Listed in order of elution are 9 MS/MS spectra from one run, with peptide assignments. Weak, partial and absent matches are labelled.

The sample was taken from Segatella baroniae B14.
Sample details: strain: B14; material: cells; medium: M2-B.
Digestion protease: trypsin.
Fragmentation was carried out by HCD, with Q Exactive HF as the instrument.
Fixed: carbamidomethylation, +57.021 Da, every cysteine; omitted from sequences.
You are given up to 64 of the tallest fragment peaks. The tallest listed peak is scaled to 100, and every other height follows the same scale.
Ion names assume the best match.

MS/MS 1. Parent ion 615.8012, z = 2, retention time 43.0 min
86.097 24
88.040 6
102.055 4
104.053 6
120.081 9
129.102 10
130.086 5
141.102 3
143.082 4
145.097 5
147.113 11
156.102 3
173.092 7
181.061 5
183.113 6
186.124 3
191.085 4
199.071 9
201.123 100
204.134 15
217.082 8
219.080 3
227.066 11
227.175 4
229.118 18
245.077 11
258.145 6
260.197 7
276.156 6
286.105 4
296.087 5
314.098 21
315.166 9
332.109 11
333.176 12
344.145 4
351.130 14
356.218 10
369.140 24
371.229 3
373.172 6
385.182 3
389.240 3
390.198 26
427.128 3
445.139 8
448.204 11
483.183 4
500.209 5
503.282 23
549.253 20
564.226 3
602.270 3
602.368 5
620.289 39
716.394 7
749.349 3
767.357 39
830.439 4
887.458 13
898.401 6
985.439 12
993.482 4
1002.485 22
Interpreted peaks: 201.12 a2 | 390.20 y3 | 86.10 L/I immonium | 503.28 y4 | 1002.49 y9 | 229.12 b2 | 887.46 y8 | 147.11 y1 | 129.10 y1-H2O | 716.39 y6 | 373.17 y3-NH3 | 276.16 y2 | 258.15 y2-H2O | 88.04 a1 | 130.09 y1-NH3 | 344.15 b3 | 102.06 E immonium | 830.44 y7 | 385.18 int(GNNV)
Best match: DLDGNNVINEK
Confidence in the match: confident
Theoretical neutral mass: 1229.5888 Da; Error: -0.8 ppm; Matched intensity: 42%; Cleavages seen: 8 of 10; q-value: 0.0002; Observed mass: 1229.588 Da
Likely co-fragmented peptide: EDSMFATDEGK (2+, m/z 615.25): 204.13 y2 | 245.08 b2 | 332.11 b3 | 333.18 y3 | 448.20 y4 | 549.25 y5 | 620.29 y6 | 767.36 y7 | 898.40 y8

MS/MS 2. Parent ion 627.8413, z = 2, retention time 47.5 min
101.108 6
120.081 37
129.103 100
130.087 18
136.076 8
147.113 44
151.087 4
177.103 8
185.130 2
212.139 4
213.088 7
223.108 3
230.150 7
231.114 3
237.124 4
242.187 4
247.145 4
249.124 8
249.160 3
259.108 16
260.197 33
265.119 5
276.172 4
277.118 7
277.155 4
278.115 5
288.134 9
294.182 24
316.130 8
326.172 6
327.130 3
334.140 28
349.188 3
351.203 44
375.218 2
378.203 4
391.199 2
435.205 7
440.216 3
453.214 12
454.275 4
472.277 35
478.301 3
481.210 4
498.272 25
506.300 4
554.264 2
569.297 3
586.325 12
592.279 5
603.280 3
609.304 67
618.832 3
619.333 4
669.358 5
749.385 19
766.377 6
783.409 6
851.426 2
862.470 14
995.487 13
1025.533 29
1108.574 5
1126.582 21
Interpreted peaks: 129.10 y1-H2O | 147.11 y1 | 472.28 y4 | 260.20 y2 | 1025.53 y8 | 1126.58 y9 | 749.39 y6 | 130.09 y1-NH3 | 862.47 y7 | 995.49 b8 | 586.33 y5 | 136.08 Y immonium | 230.15 b2 | 101.11 a1 | 766.38 b6-NH3 | 783.41 b6 | 326.17 int(PDL) | 1108.57 b9 | 669.36 b5 | 619.33 precursor-NH3 2+ | 242.19 y2-H2O | 212.14 b2-H2O | 506.30 b4 | 378.20 int(TYL) | 440.22 int(YLY) | 618.83 precursor-H2O 2+ | 327.13 int(NPD) | 478.30 a4 | 569.30 y5-NH3 | 391.20 int(LYN) | 554.26 int(YLYN)
Best match: KTYLYNPDLK
Confidence in the match: confident
Theoretical neutral mass: 1253.6656 Da; Error: +2.0 ppm; Matched intensity: 53%; Cleavages seen: 8 of 9; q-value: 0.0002; Observed mass: 1253.668 Da

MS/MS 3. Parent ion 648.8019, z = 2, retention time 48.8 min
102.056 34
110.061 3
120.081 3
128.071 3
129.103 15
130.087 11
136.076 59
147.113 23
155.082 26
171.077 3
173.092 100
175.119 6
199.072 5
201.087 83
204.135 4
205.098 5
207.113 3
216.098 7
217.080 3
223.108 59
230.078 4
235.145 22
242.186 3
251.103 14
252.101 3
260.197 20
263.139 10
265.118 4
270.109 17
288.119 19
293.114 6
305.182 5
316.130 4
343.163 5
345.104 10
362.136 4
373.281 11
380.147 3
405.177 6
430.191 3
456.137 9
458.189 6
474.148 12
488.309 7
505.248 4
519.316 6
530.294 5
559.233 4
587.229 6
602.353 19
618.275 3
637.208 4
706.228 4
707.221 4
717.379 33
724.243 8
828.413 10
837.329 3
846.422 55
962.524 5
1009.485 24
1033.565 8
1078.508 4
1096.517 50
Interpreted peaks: 173.09 a2 | 201.09 b2 | 136.08 Y immonium | 223.11 int(SY-CO) | 846.42 y7 | 1096.52 y9 | 102.06 E immonium | 717.38 y6 | 1009.49 y8 | 147.11 y1 | 260.20 y2 | 288.12 b3 | 602.35 y5 | 270.11 b3-H2O | 129.10 y1-H2O | 251.10 int(SY) | 474.15 int(EDND) | 373.28 y3 | 130.09 y1-NH3 | 828.41 y7-H2O | 345.10 int(DND) | 488.31 y4 | 458.19 int(DNDI) | 293.11 int(YE) | 343.16 int(NDI) | 230.08 int(DN) | 265.12 int(YE-CO) | 362.14 int(ESY-H2O) | 505.25 y8 2+ | 1078.51 y9-H2O | 380.15 int(ESY) | 242.19 y2-H2O
Best match: AESYEDNDILK
Confidence in the match: confident
Theoretical neutral mass: 1295.5881 Da; Error: +0.9 ppm; Matched intensity: 79%; Cleavages seen: 9 of 10; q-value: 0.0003; Observed mass: 1295.589 Da

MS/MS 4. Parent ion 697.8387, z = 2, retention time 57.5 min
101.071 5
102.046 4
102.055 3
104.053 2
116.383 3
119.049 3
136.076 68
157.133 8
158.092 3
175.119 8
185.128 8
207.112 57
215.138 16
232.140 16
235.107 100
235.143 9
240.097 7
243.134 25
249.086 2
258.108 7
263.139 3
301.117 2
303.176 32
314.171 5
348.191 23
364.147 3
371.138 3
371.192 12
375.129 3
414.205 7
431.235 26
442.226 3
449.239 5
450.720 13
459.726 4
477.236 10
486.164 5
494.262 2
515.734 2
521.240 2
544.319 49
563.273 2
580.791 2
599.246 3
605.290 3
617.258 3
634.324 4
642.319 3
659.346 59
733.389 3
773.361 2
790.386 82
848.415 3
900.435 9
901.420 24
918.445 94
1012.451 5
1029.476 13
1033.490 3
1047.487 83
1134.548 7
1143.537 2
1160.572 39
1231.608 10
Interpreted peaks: 235.11 b2 | 918.45 y8 | 1047.49 y9 | 790.39 y7 | 136.08 Y immonium | 659.35 y6 | 207.11 a2 | 544.32 y5 | 1160.57 y10 | 303.18 y3 | 431.24 y4 | 243.13 int(LE) | 901.42 y8-NH3 | 348.19 b3 | 215.14 int(LE-CO) | 232.14 y2 | 1029.48 y9-H2O | 450.72 y8-H2O 2+ | 371.19 int(LEQ) | 1231.61 y11 | 477.24 b4 | 900.44 y8-H2O | 185.13 int(AL) | 157.13 int(AL-CO) | 175.12 y1 | 240.10 int(EQ-H2O) | 258.11 int(EQ) | 414.21 y4-NH3 | 101.07 Q immonium | 314.17 int(ALE) | 449.24 a4 | 459.73 y8 2+ | 605.29 b5 | 642.32 y6-NH3 | 102.06 E immonium | 442.23 int(ALEQ) | 158.09 y1-NH3 | 1143.54 y10-NH3 | 580.79 y10 2+ | 515.73 y9-NH3 2+ | 104.05 M immonium | 773.36 y7-NH3
Best match: YALEQMDLQAGR
Confidence in the match: confident
Theoretical neutral mass: 1393.6660 Da; Error: -2.3 ppm; Matched intensity: 92%; Cleavages seen: 11 of 11; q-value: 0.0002; Observed mass: 1393.663 Da

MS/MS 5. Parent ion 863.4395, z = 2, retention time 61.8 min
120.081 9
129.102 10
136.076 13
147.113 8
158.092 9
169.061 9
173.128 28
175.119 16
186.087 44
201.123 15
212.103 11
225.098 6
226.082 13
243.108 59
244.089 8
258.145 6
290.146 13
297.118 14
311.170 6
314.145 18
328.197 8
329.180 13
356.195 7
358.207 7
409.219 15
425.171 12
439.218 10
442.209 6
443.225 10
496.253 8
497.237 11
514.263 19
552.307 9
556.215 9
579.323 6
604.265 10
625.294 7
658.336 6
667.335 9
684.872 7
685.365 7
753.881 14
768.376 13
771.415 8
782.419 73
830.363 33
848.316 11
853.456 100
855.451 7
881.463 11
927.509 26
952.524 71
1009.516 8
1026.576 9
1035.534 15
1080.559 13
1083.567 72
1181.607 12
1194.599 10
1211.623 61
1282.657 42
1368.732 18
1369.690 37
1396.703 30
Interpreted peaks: 243.11 b3 | 186.09 b2 | 1282.66 y11 | 1369.69 y12 | 768.38 y6 | 329.18 int(AGIS) | 136.08 Y immonium | 1080.56 y9 | 226.08 b3-NH3 | 1181.61 y10 | 881.46 y7 | 439.22 y3 | 129.10 y1-H2O | 443.23 b5 | 552.31 y4 | 158.09 a2 | 169.06 b2-NH3 | 667.34 y5 | 496.25 y8-H2O 2+ | 328.20 a4 | 147.11 y1 | 1009.52 y8 | 356.20 b4 | 258.15 y2-H2O | 225.10 b3-H2O
Best match: NAGISTTAQLTDIYEK isolated at M+1
Confidence in the match: fairly confident
Theoretical neutral mass: 1723.8628 Da; Matched intensity: 32%; Cleavages seen: 13 of 15; Observed mass: 1724.864 Da (M+1 peak)

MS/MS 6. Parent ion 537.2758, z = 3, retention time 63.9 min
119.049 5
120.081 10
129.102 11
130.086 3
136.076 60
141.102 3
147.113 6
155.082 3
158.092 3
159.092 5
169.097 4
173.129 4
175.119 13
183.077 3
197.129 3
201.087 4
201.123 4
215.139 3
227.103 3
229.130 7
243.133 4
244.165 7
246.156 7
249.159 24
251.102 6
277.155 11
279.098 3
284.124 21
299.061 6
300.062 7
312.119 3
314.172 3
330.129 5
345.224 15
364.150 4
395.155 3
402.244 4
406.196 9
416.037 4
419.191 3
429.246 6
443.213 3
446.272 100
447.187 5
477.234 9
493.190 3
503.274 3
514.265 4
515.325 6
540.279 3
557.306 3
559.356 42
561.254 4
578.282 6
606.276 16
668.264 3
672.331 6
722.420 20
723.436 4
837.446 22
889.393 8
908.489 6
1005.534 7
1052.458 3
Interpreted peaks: 446.27 y4 | 136.08 Y immonium | 559.36 y5 | 249.16 a2 | 284.12 int(EPG) | 722.42 y6 | 606.28 b5 | 345.22 y3 | 175.12 y1 | 277.16 b2 | 406.20 b3 | 477.23 b4 | 246.16 y2 | 229.13 y2-NH3 | 578.28 a5 | 429.25 y4-NH3 | 330.13 int(EAE) | 173.13 int(TV-CO) | 201.09 int(EA) | 201.12 int(TV) | 243.13 int(LE) | 314.17 int(LEA) | 158.09 y1-NH3 | 197.13 int(IT-H2O) | 443.21 int(LEAE) | 312.12 int(EAE-H2O) | 183.08 int(EA-H2O) | 155.08 int(PG) | 227.10 int(EP) | 215.14 int(IT)
Best match: YLEAEPGQYITVAR
Confidence in the match: confident
Theoretical neutral mass: 1608.8148 Da; Error: -5.7 ppm; Matched intensity: 69%; Cleavages seen: 10 of 13; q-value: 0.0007; Observed mass: 1608.806 Da

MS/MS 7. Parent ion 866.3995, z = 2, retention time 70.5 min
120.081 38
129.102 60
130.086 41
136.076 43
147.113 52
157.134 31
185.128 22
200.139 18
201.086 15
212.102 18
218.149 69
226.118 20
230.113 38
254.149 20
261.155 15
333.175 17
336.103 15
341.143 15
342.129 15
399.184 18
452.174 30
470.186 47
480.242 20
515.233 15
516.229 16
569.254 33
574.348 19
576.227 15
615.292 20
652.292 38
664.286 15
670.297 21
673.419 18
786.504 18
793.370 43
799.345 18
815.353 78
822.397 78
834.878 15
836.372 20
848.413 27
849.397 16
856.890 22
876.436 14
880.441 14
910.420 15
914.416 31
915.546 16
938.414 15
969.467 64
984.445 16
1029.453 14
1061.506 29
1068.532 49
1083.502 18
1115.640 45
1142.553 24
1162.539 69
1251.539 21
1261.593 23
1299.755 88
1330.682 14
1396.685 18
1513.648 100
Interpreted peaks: 822.40 y7 | 969.47 y8 | 129.10 y1-H2O | 147.11 y1 | 1068.53 y9 | 136.08 Y immonium | 130.09 y1-NH3 | 120.08 F immonium | 399.18 int(PTEA) | 336.10 b3 | 910.42 b8 | 261.16 y2
Best match: MGM(ox)TNIVFPTEAYNK
Confidence in the match: leaning
Alternatives: M(ox)GMTNIVFPTEAYNK - doubtful
Same sequence; the site is what is uncertain.
Observed mass: 1730.784 Da

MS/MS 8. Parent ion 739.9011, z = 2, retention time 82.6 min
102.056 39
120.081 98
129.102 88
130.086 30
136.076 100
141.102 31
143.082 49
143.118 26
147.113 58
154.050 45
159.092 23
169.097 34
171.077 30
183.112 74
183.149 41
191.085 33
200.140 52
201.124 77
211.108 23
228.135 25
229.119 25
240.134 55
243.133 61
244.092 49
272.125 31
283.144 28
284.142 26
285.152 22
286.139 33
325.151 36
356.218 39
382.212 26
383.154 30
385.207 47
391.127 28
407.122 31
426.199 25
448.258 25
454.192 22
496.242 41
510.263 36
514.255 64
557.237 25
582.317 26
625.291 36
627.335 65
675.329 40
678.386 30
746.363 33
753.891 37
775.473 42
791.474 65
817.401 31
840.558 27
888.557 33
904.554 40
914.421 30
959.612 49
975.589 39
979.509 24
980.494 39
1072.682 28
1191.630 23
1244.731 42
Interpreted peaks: 129.10 y1-H2O | 791.47 y7 | 147.11 y1 | 904.55 y8 | 975.59 y9 | 191.09 a2 | 130.09 y1-NH3 | 678.39 y6 | 391.13 b4 | 840.56 y8-CH4SO | 557.24 b6-H2O
Best match: SMGDLAILTLAM(ox)VK
Confidence in the match: leaning
Alternatives: SM(ox)GDLAILTLAMVK - doubtful
Same sequence; the site is what is uncertain.
Observed mass: 1477.788 Da

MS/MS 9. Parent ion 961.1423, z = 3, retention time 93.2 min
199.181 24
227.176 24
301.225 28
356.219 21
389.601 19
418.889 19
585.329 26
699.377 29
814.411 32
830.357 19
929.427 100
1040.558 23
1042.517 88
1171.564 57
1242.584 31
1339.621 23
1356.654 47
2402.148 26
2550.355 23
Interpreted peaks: 929.43 y8 | 1042.52 y9 | 1171.56 y10 | 1356.65 y12 | 814.41 y7 | 1242.58 y11 | 699.38 y6 | 585.33 y5 | 199.18 a2 | 227.18 b2 | 1339.62 y12-NH3 | 1040.56 b9 | 356.22 b3
Best match: LLEMPLTELEENINAELDDNPALER
Confidence in the match: fairly confident
Theoretical neutral mass: 2880.4063 Da; Error: -0.4 ppm; Matched intensity: 80%; Cleavages seen: 11 of 24; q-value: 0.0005; Observed mass: 2880.405 Da